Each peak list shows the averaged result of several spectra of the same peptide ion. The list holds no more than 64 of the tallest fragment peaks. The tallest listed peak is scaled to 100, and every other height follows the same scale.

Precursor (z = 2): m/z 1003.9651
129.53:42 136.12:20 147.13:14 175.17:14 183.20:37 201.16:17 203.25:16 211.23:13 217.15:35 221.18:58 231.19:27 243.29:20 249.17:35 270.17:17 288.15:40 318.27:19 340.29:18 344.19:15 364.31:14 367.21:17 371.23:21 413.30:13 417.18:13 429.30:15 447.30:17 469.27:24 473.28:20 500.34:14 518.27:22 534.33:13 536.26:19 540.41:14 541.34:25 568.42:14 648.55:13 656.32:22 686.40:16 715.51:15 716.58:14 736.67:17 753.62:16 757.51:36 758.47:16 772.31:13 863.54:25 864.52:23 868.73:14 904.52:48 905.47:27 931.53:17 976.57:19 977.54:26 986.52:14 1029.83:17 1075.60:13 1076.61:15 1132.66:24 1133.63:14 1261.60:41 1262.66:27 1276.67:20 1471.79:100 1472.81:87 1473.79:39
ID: TFSEAPIEEVFTDSSYGK
Reliability: 99%
Lower-ranked matches: none in contention
Modifications: none | Calculated monoisotopic mass: 2005.9157 Da | Backbone bonds with an ion: 10 of 17
Fragment annotation: imm(Y) 136.12, y(1) 147.13, a(2) 221.18, b(2)-H2O 231.19, b(2) 249.17, b(3)-H2O 318.27, y(3) 367.21, b(4)-H2O 447.30, b(5)-H2O 518.27, b(5) 536.26, y(5) 541.34, y(6) 656.32, y(13) 2+ 736.67, y(7) 757.51, y(7) iso1 758.47, y(8) 904.52, y(8) iso1 905.47, a(9) 976.57, b(9)-H2O or y(9)-NH3 986.52, a(10) 1075.60, y(10) 1132.66, y(10) iso1 1133.63, y(11) 1261.60, y(11) iso1 1262.66, y(13) 1471.79, y(13) iso1 1472.81

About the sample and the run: The sample under study is from Zea mays. The fragmentation method was HCD. Fragment tolerance: 0.5 m/z.